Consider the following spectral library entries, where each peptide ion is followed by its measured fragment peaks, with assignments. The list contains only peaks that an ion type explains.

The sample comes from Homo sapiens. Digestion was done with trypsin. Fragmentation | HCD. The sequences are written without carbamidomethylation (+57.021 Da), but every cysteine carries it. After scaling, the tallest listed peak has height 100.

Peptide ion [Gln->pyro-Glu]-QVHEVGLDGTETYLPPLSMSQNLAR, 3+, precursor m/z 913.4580
136.076 32 imm. Y
175.119 2 y1
203.103 1 internal TE-CO
213.087 3 internal TE-H2O
231.099 2 internal TE
348.166 2 b3
477.209 2 b4
510.246 2 b10++
558.796 4 y10++
565.760 10 b11-H2O++
576.281 10 b5
607.323 100 y11++
616.284 12 b6-NH3
625.292 9 b12++
633.308 3 b6
688.378 4 y6
698.312 3 b13-NH3++
746.388 3 b7
819.420 4 y7
861.411 8 b8
906.437 9 y8
918.433 3 b9
1019.494 3 b10
1116.589 16 y10
1213.640 79 y11
1231.558 17 b12-H2O
1249.579 9 b12
1394.616 3 b13-H2O
1412.628 7 b13
1525.721 7 b14
Confidence: 90%